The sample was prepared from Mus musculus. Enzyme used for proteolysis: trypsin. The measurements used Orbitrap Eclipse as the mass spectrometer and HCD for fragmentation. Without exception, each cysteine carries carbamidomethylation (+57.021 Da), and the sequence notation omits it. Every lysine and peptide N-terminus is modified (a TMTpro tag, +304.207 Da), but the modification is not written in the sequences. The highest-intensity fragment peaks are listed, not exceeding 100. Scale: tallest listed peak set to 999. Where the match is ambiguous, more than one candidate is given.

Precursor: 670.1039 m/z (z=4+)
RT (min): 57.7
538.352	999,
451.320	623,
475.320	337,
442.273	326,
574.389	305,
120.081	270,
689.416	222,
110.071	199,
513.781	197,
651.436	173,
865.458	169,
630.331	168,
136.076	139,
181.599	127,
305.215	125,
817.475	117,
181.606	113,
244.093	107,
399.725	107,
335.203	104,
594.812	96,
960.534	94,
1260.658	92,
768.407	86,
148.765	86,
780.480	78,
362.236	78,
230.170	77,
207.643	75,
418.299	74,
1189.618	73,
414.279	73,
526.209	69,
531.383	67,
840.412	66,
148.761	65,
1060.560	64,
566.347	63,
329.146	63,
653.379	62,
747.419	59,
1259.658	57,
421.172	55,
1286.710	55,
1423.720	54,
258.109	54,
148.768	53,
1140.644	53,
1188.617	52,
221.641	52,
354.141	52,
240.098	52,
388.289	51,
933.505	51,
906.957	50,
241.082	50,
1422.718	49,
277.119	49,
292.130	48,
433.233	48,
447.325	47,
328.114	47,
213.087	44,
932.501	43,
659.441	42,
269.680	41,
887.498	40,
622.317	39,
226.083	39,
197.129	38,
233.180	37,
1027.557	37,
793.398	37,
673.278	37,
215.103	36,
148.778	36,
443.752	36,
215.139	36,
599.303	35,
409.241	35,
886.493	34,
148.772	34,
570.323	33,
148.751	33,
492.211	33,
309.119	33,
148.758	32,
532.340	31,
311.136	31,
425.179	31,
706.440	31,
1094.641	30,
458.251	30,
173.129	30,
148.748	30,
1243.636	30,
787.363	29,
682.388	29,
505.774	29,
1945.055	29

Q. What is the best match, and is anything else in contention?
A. GIVDQS(+27.99)QQAYQEAFEISK - 90%

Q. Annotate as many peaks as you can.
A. 120.081 -> imm. F, 136.076 -> imm. Y, 215.103 -> int(VD), 240.098 -> int(QE-H2O), 244.093 -> int(DQ), 258.109 -> int(QE), 269.680 -> y2++, 277.119 -> int(FE), 292.130 -> int(YQ), 305.215 -> intact tag, 311.136 -> int(QEA-H2O), 329.146 -> int(QEA), 362.236 -> b1, 421.172 -> int(YQE), 447.325 -> a2, 451.320 -> y1, 475.320 -> b2, 492.211 -> int(AYQE), 538.352 -> y2, 574.389 -> b3, 651.436 -> y3, 689.416 -> b4, 780.480 -> y4, 817.475 -> b5, 932.501 -> b6, 1060.560 -> b7, 1188.617 -> b8, 1189.618 -> b8 M+1, 1259.658 -> b9, 1422.718 -> b10, 1423.720 -> b10 M+1

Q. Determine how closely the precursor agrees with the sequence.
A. We calculate m/z 670.1046, so the error is -1.0 ppm.

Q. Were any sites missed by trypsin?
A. Zero.

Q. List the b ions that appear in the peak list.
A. b1, b2, b3, b4, b5, b6, b7, b8, b9 and b10.

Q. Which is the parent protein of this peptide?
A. 14-3-3 protein zeta/delta (Ywhaz, P63101), residues 140 to 157.